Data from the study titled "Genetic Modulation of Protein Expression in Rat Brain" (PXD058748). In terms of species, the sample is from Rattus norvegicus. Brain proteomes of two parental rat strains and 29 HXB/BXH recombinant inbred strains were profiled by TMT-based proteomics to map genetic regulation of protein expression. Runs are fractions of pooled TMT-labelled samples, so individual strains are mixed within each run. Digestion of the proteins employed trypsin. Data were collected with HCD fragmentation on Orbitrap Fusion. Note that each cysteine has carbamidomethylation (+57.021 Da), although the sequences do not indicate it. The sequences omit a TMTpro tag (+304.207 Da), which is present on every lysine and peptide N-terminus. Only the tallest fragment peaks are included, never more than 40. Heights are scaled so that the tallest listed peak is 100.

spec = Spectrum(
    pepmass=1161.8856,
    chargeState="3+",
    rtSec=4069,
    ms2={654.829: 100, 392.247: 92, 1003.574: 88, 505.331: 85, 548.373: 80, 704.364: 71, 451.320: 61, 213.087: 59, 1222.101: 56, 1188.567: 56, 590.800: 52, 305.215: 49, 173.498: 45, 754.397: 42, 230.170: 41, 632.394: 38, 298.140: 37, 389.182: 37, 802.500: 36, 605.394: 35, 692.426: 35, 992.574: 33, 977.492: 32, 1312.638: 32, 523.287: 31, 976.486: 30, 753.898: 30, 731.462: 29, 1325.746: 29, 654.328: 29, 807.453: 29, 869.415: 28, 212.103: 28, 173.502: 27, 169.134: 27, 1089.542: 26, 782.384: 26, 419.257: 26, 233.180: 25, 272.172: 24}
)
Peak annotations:
  272.172 y2
  976.486 y9
  1188.567 y11
  392.247 b1
  523.287 b2
  654.328 b3
  782.384 b4
  869.415 b5
  305.215 whole tag
  977.492 y9 iso1
Candidate: SMMQSLSQNPDLAAQM[Oxidation]QNPDTLSAMSNPR, probability 90%
Mods: oxidation on M16
Calculated mass: 3482.6223 Da
Cleavages seen: 8 of 28
Protein: Ubiquilin 1, isoform CRA_b (Ubqln1, A6KAL1)
Protein positions: 396-424
Protein's organism: Rattus norvegicus